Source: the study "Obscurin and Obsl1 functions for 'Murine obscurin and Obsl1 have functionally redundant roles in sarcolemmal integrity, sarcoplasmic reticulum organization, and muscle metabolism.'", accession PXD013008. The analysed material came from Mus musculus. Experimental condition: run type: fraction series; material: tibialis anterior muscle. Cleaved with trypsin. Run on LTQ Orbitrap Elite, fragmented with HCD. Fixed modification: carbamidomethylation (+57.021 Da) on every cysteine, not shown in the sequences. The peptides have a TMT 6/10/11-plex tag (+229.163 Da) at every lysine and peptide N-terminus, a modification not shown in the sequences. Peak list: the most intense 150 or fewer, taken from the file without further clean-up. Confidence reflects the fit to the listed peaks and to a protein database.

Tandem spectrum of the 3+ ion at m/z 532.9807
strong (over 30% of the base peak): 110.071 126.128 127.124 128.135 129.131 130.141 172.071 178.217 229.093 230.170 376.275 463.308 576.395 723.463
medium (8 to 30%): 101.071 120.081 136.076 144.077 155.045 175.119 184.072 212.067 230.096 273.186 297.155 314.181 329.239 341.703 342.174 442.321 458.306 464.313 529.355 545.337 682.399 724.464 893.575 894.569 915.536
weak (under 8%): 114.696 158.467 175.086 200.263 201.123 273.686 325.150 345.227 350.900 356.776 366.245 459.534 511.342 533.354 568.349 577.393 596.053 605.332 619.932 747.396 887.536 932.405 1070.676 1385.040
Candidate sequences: {"VISLSGEHSIIGR": "firm"}
Modified residues: only the fixed ones; Chemical formula: C67[13C]4H122N19[15N]O21; Monoisotopic mass: 1595.9198 Da; Explained intensity: 36%; Bonds covered: 8 of 12; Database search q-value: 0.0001; From protein: Superoxide dismutase [Cu-Zn] (Sod1, P08228); Location: 104-116; Protein's organism: Mus musculus; Measured neutral mass: 1595.920 Da
Fragment annotation:
128.135	reporter
230.170	cleaved tag
130.141	reporter
126.128	reporter
110.071	H immonium
127.124	reporter
129.131	reporter
545.337	y5
529.355	b3
329.239	b1
175.119	y1
341.703	y6^2
442.321	b2
915.536	b7
682.399	y6
458.306	y4
345.227	y3
887.536	a7
511.342	b3-H2O